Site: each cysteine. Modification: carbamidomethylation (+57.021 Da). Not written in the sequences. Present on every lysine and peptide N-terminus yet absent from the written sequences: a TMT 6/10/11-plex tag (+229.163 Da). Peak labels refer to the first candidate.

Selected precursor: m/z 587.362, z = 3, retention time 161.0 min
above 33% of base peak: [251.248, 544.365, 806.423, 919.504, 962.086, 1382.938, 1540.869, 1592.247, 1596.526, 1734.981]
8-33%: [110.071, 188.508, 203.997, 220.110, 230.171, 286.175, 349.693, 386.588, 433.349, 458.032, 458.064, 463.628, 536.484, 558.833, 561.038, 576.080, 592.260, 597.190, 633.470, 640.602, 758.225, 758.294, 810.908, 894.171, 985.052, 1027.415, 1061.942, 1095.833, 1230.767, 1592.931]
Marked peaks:
* 919.504 = b6
* 806.423 = b5
* 544.365 = y3
* 230.171 = intact tag
Candidate peptides:
1. QVEGYILALPAK: 0.90
Mods: only the fixed ones
Molecular formula: C77[13C]8H140N16[15N]2O21
Explained intensity: 20%
Bond coverage: 3 of 11
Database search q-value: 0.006
From protein: Sphingosine-1-phosphate lyase 1 (MGAL_10B073146, A0A8B6EIK1)
Measured neutral mass: 1759.064 Da
Order not shown by the fragments: Q1-Y5, L7-L9, P10-K12

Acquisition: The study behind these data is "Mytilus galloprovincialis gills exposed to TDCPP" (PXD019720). Sample origin: Mytilus galloprovincialis. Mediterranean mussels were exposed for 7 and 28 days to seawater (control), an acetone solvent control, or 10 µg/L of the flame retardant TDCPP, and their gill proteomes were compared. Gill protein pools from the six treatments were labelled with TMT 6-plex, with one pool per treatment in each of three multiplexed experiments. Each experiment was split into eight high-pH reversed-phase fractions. Sample conditions: run type: fraction series; material: gills; mixed conditions: control, solvent control (acetone) and TDCPP 10 µg/L at 7 and 28 days; extract: high pH reversed-phase peptide fraction; fraction: fraction 6. The peptides come from proteins digested with trypsin. The experiment used LTQ Orbitrap Elite as its mass spectrometer.